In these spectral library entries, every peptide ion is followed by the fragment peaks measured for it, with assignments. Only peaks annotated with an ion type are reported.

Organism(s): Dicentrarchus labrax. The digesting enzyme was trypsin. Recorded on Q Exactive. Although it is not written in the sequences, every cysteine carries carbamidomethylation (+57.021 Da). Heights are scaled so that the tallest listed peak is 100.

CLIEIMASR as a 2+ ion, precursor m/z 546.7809
246.127 100 [a2] / 274.122 35 [b2]
706.355 34 [y6] / 819.439 34 [y7]
86.097 32 [imm(L/I)] / 577.313 20 [y5]
464.229 16 [y4] / 133.043 13 [a1]
387.206 10 [b3] / 175.119 8 [y1]
243.134 7 [internal IE] / 333.188 5 [y3]
215.139 4 [internal IE-CO] / 356.218 4 [internal LIE]
688.343 3 [y6-H2O] / 262.151 3 [y2]
316.161 3 [y3-NH3] / 256.112 2 [b2-H2O]
104.053 2 [imm(M)] / 447.201 2 [y4-NH3]
245.123 2 [y2-NH3] / 516.250 2 [b4]
158.093 2 [y1-NH3] / 932.523 2 [y8]
359.211 2 [a3] / 84.045 2 [imm(E-H2O)]
801.430 1 [y7-H2O] / 374.174 1 [internal EIM]
102.055 1 [imm(E)] / 369.195 1 [b3-H2O]
356.164 1 [internal EIM-H2O] / 112.087 1 [imm(R-NH3)]
Confidence: 99%

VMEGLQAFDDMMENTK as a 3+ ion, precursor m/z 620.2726
622.287 100 [y5] / 983.377 88 [y8]
868.352 63 [y7] / 491.248 60 [y4]
753.330 57 [y6] / 203.121 51 [a2]
362.203 48 [y3] / 530.264 41 [b5]
473.234 38 [y4-H2O] / 261.090 38 [internal ME]
318.112 37 [internal MEG] / 129.102 36 [y1-H2O]
231.116 36 [b2] / 417.180 31 [b4]
263.103 28 [internal FD] / 729.362 27 [b7]
431.195 25 [internal MEGL] / 299.172 25 [internal GLQ]
248.160 24 [y2] / 658.321 23 [b6]
171.113 19 [internal GL] / 502.268 18 [a5]
242.150 18 [internal LQ] / 130.087 17 [y1-NH3]
147.113 17 [y1] / 966.361 16 [y8-NH3]
1130.451 16 [y9] / 378.130 15 [internal FDD]
428.215 15 [internal EGLQ] / 362.101 15 [internal DDM]
235.107 15 [internal FD-CO] / 187.072 15 [internal EG]
143.118 14 [internal GL-CO]
Confidence: 99%

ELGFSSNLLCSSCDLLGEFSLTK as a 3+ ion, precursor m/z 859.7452
781.409 100 [y7] / 894.493 46 [y8]
448.276 25 [y4] / 595.345 23 [y5]
248.161 23 [y2] / 830.403 22 [b8-H2O]
215.139 19 [a2] / 1122.610 16 [y10]
848.414 16 [b8] / 1282.634 13 [y11]
1007.579 12 [y9] / 361.244 12 [y3]
276.065 12 [internal CD] / 516.245 11 [b5-H2O]
724.389 10 [y6] / 450.129 10 [internal SSCD]
961.498 10 [b9] / 363.097 10 [internal SCD]
225.123 9 [b2-H2O] / 201.124 8 [internal SL]
1369.672 8 [y12] / 300.156 8 [b3]
1456.695 8 [y13] / 429.213 8 [b4-H2O]
735.328 8 [b7] / 389.148 7 [internal CDL]
243.134 7 [b2] / 944.476 7 [b9-NH3]
763.400 6 [y7-H2O] / 248.070 6 [internal CS]
402.199 6 [internal SSNL] / 230.150 6 [y2-H2O]
1617.743 5 [y14 iso1] / 1570.648 5 [b14]
274.121 5 [internal LC] / 235.108 5 [internal FS]
943.489 5 [b9-H2O] / 187.071 5 [internal GE]
718.309 5 [b7-NH3] / 1121.531 5 [b10]
447.224 5 [b4] / 534.256 5 [b5]
230.060 4 [internal CS-H2O] / 315.166 4 [internal SNL]
421.172 4 [internal GEFS] / 717.321 4 [b7-H2O]
1616.729 4 [y14] / 228.134 4 [internal NL]
419.228 4 [a4]
Confidence: 99%